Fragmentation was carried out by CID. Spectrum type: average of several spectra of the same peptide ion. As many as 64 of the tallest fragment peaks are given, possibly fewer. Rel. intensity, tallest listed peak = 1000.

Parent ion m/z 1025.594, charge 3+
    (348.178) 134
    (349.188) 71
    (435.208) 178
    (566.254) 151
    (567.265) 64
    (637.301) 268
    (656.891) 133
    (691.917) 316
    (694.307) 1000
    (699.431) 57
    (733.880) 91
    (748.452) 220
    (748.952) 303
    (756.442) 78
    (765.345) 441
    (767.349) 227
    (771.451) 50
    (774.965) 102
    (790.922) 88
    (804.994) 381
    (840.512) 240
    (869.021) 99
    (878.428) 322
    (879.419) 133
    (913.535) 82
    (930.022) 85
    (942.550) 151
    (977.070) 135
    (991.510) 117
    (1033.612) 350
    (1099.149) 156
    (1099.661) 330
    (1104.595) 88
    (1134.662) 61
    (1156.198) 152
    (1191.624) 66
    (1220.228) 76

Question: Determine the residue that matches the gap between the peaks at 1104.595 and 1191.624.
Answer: The two peaks differ by 87.029; this matches serine (S), residue mass 87.032.

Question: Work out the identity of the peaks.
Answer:
ion	m/z
y7	694.307
y8	765.345
b15^2	804.994
b20-H2O^2	1033.612
b21^2 isotope	1099.661
y9	878.428
b13^2	691.917
b14^2 isotope	748.952
y6	637.301
b16^2	840.512
b14^2	748.452
y4	435.208
b21^2	1099.149
b18^2	942.550
y5	566.254
b19-H2O^2	977.070
y3	348.178
y9 isotope	879.419
y10	991.510
b17^2	869.021
y15^2	733.880
y11	1104.595
y19-H2O^2	930.022
y12	1191.624
y5 isotope	567.265
b7	699.431

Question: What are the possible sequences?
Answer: KLAATTIILSWIALIAGFSLLLAGAMSNSK
Probability correct: 0.99